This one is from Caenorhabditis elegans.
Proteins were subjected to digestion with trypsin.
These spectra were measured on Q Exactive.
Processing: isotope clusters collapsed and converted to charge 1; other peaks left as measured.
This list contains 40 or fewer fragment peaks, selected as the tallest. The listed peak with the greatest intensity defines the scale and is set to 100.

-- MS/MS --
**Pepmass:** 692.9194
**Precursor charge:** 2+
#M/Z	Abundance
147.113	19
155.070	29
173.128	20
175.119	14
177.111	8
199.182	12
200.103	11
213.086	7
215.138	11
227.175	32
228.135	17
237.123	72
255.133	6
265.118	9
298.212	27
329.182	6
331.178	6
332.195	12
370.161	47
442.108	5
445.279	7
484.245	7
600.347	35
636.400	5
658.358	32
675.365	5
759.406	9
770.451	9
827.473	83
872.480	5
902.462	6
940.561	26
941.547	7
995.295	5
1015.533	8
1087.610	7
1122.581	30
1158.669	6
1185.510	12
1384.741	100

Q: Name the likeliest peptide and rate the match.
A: LLAFIGAVPQTVR (very strong, 99%)

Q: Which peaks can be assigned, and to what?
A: 175.119 y1, 199.182 a2, 227.175 b2, 228.135 int(GAV), 298.212 b3, 329.182 int(QTV), 332.195 int(LAF), 445.279 b4, 600.347 y5, 770.451 y7, 827.473 y8, 940.561 y9, 1158.669 y11